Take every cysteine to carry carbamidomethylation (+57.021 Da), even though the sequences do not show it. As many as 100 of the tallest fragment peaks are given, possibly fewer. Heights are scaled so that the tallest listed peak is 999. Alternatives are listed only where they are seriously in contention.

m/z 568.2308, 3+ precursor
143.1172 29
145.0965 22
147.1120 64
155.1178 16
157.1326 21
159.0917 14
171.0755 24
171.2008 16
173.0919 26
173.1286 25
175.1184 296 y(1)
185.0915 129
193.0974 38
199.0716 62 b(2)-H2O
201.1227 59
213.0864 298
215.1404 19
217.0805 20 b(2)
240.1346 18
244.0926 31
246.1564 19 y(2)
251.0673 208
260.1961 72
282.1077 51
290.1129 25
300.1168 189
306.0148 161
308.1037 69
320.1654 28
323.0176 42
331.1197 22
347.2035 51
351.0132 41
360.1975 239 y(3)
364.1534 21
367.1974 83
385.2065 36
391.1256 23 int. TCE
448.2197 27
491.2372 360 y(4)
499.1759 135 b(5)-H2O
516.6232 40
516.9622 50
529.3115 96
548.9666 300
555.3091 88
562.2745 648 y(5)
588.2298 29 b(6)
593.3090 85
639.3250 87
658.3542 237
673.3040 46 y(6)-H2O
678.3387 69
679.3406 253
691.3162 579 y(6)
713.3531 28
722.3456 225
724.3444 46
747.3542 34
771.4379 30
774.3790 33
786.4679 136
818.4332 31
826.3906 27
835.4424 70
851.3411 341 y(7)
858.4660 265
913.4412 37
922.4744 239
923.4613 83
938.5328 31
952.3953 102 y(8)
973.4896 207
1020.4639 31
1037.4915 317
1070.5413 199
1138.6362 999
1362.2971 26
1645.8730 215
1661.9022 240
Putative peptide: ESDQGAYTCEAMNAR
Estimated confidence: 0.99
Mass error: -1.0 ppm | Matched intensity: 30% | Observed mass: 1701.671 Da

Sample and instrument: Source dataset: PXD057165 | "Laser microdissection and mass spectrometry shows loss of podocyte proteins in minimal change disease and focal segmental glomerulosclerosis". Sample organism: Homo sapiens. Digestion: trypsin. MS instrument: Q Exactive.